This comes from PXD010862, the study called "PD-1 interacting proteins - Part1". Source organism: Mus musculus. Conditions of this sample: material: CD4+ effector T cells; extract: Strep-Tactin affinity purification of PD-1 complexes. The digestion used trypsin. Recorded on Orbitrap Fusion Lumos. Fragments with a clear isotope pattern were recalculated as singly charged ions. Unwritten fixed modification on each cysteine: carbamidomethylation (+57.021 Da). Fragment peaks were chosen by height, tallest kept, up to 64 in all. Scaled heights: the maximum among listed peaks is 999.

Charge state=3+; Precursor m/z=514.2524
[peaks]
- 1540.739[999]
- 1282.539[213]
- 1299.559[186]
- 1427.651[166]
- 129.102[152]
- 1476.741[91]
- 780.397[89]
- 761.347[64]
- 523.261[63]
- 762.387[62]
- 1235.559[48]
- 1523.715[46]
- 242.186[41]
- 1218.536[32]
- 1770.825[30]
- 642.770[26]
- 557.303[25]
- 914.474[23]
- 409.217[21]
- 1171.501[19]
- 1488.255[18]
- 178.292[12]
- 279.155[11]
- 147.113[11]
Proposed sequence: LKQM[Oxidation]EDEKNSFR
ID confidence: 0.99
Error: +0.1 ppm
Matched intensity: 81%
Protein match: Myosin-9 (Myh9, Q8VDD5)
Location: 1331-1342
Taxon: Mus musculus
Observed mass: 1539.735 Da
Order not fixed by the main ion series: M4-D6, E7-K8, S10-R12
Peaks accounted for: precursor = 1540.739, y10-NH3 = 1282.539, y10 = 1299.559, y11 = 1427.651, y6 = 780.397, b6 = 761.347, y4 = 523.261, y6-H2O = 762.387, y10-CH4SO = 1235.559, b2 = 242.186, y3 = 409.217, y9 = 1171.501